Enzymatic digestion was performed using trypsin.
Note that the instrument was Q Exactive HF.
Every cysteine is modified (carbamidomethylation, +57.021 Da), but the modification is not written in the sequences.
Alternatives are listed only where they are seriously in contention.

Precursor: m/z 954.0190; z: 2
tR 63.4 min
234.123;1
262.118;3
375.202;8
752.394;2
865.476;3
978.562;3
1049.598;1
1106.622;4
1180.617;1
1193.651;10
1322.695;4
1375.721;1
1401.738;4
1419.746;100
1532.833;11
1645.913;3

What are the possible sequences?
NFLLPESGAILTYLAER 99%

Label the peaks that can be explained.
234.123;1 a2
262.118;3 b2
375.202;8 b3
752.394;2 y6
865.476;3 y7
978.562;3 y8
1049.598;1 y9
1106.622;4 y10
1180.617;1 unknown
1193.651;10 y11
1322.695;4 y12
1375.721;1 unknown
1401.738;4 b13-H2O
1419.746;100 b13
1532.833;11 b14
1645.913;3 y15

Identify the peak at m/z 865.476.
The annotation at m/z 865.476 is y7, which stands for the last 7 residues (LTYLAER), charge 1+.

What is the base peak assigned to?
The peak at m/z 1419.746 is the ion b13, which here means the first 13 residues (NFLLPESGAILTY), charge 1+.

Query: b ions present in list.
b2, b3, b13 and b14.